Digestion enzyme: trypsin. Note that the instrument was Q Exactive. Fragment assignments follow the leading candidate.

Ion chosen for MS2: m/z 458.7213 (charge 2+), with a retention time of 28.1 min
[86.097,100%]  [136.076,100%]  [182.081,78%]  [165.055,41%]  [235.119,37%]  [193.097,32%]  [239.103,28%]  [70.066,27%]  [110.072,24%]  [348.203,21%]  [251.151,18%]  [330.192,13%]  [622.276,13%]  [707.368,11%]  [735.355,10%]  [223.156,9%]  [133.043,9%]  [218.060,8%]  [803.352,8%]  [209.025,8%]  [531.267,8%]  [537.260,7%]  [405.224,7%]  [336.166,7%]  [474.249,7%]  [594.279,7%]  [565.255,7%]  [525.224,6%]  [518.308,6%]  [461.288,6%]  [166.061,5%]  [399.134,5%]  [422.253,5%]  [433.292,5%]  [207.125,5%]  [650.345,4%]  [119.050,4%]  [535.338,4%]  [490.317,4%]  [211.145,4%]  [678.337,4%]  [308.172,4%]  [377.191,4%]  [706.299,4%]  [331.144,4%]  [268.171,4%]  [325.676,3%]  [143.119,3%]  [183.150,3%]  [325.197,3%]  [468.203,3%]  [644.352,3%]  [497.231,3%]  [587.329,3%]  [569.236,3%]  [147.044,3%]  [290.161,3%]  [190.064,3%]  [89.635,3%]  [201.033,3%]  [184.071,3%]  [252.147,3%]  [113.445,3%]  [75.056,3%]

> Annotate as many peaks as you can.
182.08 = y1, 239.10 = y2, 399.13 = y3, 569.24 = y5, 706.30 = y6, 803.35 = y7, 211.15 = b2, 348.20 = b3, 461.29 = b4, 518.31 = b5, 678.34 = b6, 735.36 = b7, 330.19 = b3-18, 183.15 = a2, 433.29 = a4, 490.32 = a5, 650.35 = a6, 707.37 = a7, 190.06 = int(GC[Carbamidomethyl]-28), 207.13 = int(PH-28), 218.06 = int(GC[Carbamidomethyl]), 223.16 = int(HL-28), 235.12 = int(PH), 251.15 = int(HL), 308.17 = int(HLG), 331.14 = int(LGC[Carbamidomethyl]), 405.22 = int(PHLG), 468.20 = int(HLGC[Carbamidomethyl]), 565.26 = int(PHLGC[Carbamidomethyl]), 622.28 = int(PHLGC[Carbamidomethyl]G), 70.07 = imm(P), 86.10 = imm(L/I), 110.07 = imm(H), 133.04 = imm(C(cam)), 136.08 = imm(Y)

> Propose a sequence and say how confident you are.
LPHLGC[Carbamidomethyl]GY
Posterior probability: 0.99

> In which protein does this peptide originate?
Uncharacterized protein (M513_10152, A0A085LVK4), residues 119 to 126 (not unique: other genes encoding it, 1).